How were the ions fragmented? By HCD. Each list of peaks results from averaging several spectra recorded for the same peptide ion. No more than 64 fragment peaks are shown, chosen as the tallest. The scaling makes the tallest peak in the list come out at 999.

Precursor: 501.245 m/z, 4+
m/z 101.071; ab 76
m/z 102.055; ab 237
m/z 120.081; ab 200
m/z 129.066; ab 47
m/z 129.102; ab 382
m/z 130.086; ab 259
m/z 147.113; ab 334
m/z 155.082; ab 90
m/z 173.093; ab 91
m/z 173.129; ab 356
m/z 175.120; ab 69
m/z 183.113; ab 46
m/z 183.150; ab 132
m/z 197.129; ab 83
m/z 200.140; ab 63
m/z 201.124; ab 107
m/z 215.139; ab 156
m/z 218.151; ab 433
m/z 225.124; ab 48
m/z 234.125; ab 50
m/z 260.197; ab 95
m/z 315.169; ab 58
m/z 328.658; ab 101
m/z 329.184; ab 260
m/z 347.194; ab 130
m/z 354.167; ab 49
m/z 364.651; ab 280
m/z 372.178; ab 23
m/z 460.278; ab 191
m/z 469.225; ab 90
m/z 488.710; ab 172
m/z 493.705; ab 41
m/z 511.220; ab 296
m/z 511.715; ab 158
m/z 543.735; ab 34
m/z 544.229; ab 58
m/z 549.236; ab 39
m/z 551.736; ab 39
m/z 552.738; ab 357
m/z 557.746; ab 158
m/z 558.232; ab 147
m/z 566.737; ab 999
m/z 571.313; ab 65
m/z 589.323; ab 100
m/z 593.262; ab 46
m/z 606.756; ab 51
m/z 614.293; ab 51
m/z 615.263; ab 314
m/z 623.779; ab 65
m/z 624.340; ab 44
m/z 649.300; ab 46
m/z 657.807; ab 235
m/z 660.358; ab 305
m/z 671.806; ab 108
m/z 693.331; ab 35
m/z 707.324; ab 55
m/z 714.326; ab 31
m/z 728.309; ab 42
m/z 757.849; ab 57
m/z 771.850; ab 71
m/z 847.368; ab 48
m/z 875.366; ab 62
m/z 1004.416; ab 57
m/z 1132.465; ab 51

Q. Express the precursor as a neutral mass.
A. Computed: 2000.951 Da. Method: (m/z − 1.00728) × 4.

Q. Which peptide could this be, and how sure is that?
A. SLNFLDFEQPIAELEAK plus a potassium ion in place of a proton (+37.956 Da), site not determined, probability 99%

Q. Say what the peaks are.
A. [(101.071, "imm(Q)"), (102.055, "imm(E)"), (120.081, "imm(F)"), (129.102, "y1-H2O"), (130.086, "y1-NH3"), (147.113, "y1"), (173.129, "a2"), (183.113, "b2-H2O"), (200.140, "y2-H2O"), (201.124, "b2"), (218.151, "y2"), (315.169, "b3"), (329.184, "y3-H2O"), (347.194, "y3"), (354.167, "internal ELE-H2O"), (372.178, "internal ELE"), (460.278, "y4"), (571.313, "y5-H2O"), (589.323, "y5"), (660.358, "y6"), (714.326, "y12^2"), (728.309, "b6"), (847.368, "a7"), (875.366, "b7"), (1004.416, "b8"), (1132.465, "b9")]

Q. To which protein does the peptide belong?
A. Acetyl-coenzyme A carboxylase carboxyl transferase subunit alpha (accA, P0ABD5), residues 2 to 18.

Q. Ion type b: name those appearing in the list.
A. b2, b3, b6, b7, b8 and b9.

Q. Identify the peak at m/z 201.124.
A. Peak at m/z 201.124, assigned b2: the first 2 residues (SL), charge 1+.

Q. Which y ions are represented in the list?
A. y1, y2, y3, y4, y5, y6 and y12.